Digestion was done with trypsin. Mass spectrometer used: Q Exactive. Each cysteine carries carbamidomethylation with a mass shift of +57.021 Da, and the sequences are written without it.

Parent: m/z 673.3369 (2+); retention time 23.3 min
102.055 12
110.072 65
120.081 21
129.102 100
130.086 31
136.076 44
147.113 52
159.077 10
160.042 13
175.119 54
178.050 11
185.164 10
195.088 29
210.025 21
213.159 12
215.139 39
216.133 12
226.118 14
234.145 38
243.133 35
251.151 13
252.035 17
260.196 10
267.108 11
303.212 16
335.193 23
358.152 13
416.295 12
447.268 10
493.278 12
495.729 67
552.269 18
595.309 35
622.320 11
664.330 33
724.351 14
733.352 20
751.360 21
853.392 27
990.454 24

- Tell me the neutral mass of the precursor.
  Result 1344.659 Da; calc: (m/z − 1.00728) × 2.

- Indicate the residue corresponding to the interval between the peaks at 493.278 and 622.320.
  The two peaks differ by 129.042; this matches glutamate (E), residue mass 129.043.

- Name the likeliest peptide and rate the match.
  ELLHEEPYTSK
Estimated confidence: high

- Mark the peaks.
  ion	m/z
a(1)	102.055
immonium H	110.072
y(1)-H2O	129.102
y(1)-NH3	130.086
immonium Y	136.076
y(1)	147.113
a(2)	215.139
y(2)-H2O	216.133
y(2)	234.145
b(2)	243.133
LH internal	251.151
HE internal	267.108
y(3)	335.193
b(4)	493.278
y(8)^2	495.729
y(9)^2	552.269
y(5)	595.309
b(5)	622.320
prec-H2O^2	664.330
y(6)	724.351
b(6)-H2O	733.352
b(6)	751.360
y(7)	853.392
y(8)	990.454

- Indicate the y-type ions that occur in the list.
  y1, y2, y3, y5, y6, y7, y8 and y9.

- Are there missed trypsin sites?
  The peptide contains none.